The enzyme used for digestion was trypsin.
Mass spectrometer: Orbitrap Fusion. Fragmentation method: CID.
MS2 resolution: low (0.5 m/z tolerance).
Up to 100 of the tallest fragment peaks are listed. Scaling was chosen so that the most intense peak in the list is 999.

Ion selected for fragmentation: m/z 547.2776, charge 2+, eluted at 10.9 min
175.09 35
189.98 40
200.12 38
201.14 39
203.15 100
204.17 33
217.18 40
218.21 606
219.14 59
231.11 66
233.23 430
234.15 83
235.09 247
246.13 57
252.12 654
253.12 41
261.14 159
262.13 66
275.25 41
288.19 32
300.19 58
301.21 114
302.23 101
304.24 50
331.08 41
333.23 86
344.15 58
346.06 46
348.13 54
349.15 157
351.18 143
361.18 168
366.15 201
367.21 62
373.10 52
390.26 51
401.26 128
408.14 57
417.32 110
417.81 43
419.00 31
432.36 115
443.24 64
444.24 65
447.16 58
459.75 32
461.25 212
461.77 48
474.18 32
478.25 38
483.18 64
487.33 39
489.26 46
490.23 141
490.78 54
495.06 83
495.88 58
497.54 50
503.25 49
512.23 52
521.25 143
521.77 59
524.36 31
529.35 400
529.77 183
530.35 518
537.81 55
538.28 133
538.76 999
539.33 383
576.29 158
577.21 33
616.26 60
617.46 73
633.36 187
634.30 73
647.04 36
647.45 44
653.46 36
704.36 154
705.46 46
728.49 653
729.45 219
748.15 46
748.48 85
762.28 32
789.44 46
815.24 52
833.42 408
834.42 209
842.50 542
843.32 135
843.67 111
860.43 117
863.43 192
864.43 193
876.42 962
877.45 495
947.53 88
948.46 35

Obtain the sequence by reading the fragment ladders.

The precursor is at m/z 547.2776, its charge is 2+, and its neutral mass is 1092.541 Da.

Starting from water plus a proton (19.018), the y series reads from the C-terminus:
y2 218.21: +199.19 = a gap (could be A + K/Q, in either order)
y3 333.23: +115.02 = D
y4 461.25: +128.02 = K/Q
y5 576.29: +115.04 = D
y6 704.36: +128.07 = K/Q
y7 833.42: +129.06 = E
From the final y ion to the whole peptide (MH+): 260.13 = a gap (could be E + M, or F + L/I, or L/I + M(+15.99), or P + Y, in either order)

Here is the b series, read from the N-terminus and starting from a proton (1.007):
b2 261.14: +260.13 = a gap (could be E + M, or F + L/I, or L/I + M(+15.99), or P + Y, in either order)
b3 390.26: +129.12 = E
b5 633.36: +243.10 = a gap (could be D + K/Q, or E + N, or G + W, or R + S, in either order)
b7 876.42: +243.06 = a gap (could be D + K/Q, or E + N, or G + W, or R + S, in either order)
b8 947.53: +71.11 = A
Remaining mass between the last b ion and MH+ - H2O: 128.01 = K/Q

From these steps alone: <gap 260.13>E(K/Q)D(K/Q)DA(K/Q).

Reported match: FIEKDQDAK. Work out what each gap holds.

Gap 260.13 -> FI (260.152)
Its calculated mass is 1092.545 Da, and the precursor gives 1092.541.

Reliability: 99%
Fragment assignments: 538.76 [p-H2O^2], 876.42 [b7], 218.21 [y2], 877.45 [b7+i], 233.23 [a2], 833.42 [y7], 461.25 [y4], 834.42 [y7+i], 633.36 [b5], 261.14 [b2], 576.29 [y5], 704.36 [y6], 417.32 [y7^2], 947.53 [b8], 333.23 [y3], 634.30 [b5+i], 444.24 [y4-NH3], 443.24 [y4-H2O], 616.26 [b5-NH3], 390.26 [b3], 705.46 [y6+i], 201.14 [y2-NH3], 200.12 [y2-H2O], 948.46 [b8+i], 577.21 [y5+i]